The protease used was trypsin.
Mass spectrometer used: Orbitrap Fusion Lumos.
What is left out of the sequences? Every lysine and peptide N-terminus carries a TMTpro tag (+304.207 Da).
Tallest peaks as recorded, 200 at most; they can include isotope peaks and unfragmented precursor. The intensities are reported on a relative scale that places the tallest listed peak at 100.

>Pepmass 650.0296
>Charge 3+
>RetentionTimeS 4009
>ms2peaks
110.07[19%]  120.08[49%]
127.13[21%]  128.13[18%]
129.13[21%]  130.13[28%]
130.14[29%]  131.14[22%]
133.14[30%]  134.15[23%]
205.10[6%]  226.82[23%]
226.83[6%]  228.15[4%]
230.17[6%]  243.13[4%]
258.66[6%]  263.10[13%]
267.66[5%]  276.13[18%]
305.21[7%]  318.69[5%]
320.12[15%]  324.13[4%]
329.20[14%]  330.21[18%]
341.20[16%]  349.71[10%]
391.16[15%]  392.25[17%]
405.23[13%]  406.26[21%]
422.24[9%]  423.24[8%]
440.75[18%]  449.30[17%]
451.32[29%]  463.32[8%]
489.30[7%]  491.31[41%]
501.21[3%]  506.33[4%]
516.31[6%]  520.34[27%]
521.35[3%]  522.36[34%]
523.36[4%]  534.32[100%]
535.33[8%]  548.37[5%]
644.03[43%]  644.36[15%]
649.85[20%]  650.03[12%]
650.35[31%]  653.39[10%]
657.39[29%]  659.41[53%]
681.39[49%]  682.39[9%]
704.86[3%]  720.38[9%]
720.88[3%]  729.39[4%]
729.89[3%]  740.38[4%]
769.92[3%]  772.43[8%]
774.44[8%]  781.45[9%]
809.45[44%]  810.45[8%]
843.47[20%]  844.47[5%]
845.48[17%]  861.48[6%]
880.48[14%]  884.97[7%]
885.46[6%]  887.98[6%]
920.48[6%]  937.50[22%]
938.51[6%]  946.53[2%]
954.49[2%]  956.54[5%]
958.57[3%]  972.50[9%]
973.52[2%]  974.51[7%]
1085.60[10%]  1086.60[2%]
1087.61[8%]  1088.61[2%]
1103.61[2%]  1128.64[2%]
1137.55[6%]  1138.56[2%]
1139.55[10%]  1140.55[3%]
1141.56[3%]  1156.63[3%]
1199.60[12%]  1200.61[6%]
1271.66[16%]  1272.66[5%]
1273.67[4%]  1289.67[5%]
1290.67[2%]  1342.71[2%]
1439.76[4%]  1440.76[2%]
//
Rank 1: SVPAW[Oxidation]LEADHAK - 0.50; or SVP[Oxidation]AWLEADHAK - 0.10
Neutral mass: 1947.067 Da
Fragment assignments for the leading candidate: 451.32 is y1 | 522.36 is y2 | 330.21 is y3++ | 774.44 is y4 | 845.48 is y5 | 974.51 is y6 | 1087.61 is y7 | 729.39 is y10++ | 392.25 is b1 | 491.31 is b2 | 659.41 is b4 | 861.48 is b5 | 1103.61 is b7 | 1289.67 is b9 | 1342.71 is y9-H2O | 1439.76 is y10-H2O | 720.38 is y10-H2O++ | 769.92 is y11-H2O++ | 843.47 is b5-H2O | 956.54 is b6-H2O | 1085.60 is b7-H2O | 1156.63 is b8-H2O | 1271.66 is b9-H2O | 704.86 is b10-H2O++ | 740.38 is b11-H2O++ | 463.32 is a2 | 644.03 is precursor-H2O+++ | 650.03 is precursor+++ | 324.13 is ADH internal | 110.07 is Imm-H | 305.21 is tag ion | 127.13 is reporter | 128.13 is reporter | 129.13 is reporter | 130.13 is reporter | 130.14 is reporter | 131.14 is reporter | 133.14 is reporter | 134.15 is reporter | 523.36 is y2 iso1 | 644.36 is precursor-H2O+++ iso1 | 720.88 is y10-H2O++ iso1 | 729.89 is y10++ iso1 | 844.47 is b5-H2O iso1 | 1086.60 is b7-H2O iso1 | 1088.61 is y7 iso1 | 1272.66 is b9-H2O iso1 | 1273.67 is b9-H2O iso2 | 1290.67 is b9 iso1 | 1440.76 is y10-H2O iso1